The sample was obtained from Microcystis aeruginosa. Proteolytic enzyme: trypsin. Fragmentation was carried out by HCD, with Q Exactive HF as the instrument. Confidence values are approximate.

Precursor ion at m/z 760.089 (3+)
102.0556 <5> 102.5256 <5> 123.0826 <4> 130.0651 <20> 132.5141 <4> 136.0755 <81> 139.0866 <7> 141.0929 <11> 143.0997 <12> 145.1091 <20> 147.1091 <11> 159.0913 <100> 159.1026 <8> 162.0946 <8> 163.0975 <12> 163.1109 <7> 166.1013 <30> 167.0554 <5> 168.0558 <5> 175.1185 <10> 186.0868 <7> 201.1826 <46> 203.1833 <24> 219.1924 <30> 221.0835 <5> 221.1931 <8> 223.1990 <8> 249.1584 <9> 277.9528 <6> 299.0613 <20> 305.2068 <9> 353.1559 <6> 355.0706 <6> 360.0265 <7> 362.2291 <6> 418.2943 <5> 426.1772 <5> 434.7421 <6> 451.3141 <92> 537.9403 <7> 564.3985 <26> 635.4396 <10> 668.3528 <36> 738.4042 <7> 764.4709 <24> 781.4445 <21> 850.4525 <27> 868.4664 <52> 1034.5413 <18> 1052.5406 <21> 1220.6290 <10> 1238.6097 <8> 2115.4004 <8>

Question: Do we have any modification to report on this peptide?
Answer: Yes. The peptide carries the following: an iTRAQ 8-plex tag on the N-terminus and an iTRAQ 8-plex tag on K14.

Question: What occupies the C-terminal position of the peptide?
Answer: It is lysine (K).

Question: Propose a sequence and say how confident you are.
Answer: {"[iTRAQ8plex]-TFDLSPSWYIEALK[iTRAQ8plex]": "99%"}

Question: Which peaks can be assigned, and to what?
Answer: 102.0556 imm E; 136.0755 imm Y; 159.0913 imm W; 451.3141 y1; 564.3985 y2; 635.4396 y3; 668.3528 b3; 764.4709 y4; 781.4445 b4; 850.4525 b5-H2O; 868.4664 b5; 1034.5413 b7-H2O; 1052.5406 b7; 1220.6290 b8-H2O; 1238.6097 b8

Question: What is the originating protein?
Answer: Phycocyanin alpha subunit (cpcA1, B0JHB6), residues 121 to 134.

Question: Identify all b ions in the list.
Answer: b3, b4, b5, b7 and b8.